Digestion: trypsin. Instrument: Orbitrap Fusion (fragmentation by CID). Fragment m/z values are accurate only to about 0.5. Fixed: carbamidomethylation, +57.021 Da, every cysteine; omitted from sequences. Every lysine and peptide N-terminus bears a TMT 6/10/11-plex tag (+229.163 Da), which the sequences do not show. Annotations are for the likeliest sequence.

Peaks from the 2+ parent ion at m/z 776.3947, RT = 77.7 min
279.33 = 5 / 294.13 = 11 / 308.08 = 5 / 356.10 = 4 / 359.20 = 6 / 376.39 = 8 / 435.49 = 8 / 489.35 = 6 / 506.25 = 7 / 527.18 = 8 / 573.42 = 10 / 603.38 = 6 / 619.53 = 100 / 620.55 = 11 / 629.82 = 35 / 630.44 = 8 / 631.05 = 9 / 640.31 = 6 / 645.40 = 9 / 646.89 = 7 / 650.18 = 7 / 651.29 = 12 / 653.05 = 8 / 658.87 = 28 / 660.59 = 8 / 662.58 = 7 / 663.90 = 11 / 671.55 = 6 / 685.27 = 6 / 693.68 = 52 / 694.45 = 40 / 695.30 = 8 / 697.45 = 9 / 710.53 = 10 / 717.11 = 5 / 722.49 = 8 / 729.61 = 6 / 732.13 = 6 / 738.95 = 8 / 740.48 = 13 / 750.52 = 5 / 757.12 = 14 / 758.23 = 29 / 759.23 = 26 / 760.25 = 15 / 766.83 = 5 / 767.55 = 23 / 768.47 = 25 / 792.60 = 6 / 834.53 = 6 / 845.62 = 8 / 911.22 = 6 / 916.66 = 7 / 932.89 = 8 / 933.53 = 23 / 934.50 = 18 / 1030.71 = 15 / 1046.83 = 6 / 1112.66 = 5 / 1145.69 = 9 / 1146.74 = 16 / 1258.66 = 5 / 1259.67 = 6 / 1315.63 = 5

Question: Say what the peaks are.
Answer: y3 +GAF (294.13), y9 (933.53), b1 +E (359.20), b2 +F (506.25), b3 +L (619.53), b5 +PE (845.62), b7 +GQ (1030.71), b8 +D (1145.69), b9 +I (1258.66), b10 +G (1315.63), precursor-H2O++ (767.55), b3 M+1 (620.55)

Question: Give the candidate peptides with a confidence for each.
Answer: EFLPEGQDIGAF [0.99]

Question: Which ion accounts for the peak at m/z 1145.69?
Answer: The ion observed at m/z 1145.69 is b8. It represents the first 8 residues (EFLPEGQD), charge 1+.